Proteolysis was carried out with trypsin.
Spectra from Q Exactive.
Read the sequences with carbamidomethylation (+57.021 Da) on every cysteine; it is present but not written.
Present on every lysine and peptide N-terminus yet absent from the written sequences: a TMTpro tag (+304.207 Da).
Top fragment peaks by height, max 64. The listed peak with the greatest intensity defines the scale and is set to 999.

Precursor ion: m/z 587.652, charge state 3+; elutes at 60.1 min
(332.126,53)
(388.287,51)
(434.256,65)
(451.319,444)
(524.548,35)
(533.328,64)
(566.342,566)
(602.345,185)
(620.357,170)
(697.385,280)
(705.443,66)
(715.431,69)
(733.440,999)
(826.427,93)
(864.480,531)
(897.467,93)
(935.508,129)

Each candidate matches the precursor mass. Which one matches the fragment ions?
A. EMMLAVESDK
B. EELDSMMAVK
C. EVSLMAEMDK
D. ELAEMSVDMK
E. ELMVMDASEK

C = EVSLMAEMDK. Compare the matched b and y ions: 3 for A, 2 for B, 11 for C, 3 for D and 2 for E.

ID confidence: almost certain
Ion assignments:
451.319 → y1
566.342 → y2
697.385 → y3
826.427 → y4
897.467 → y5
434.256 → b1
533.328 → b2
620.357 → b3
733.440 → b4
864.480 → b5
935.508 → b6
602.345 → b3-H2O
715.431 → b4-H2O
705.443 → a4
332.126 → int(MAE)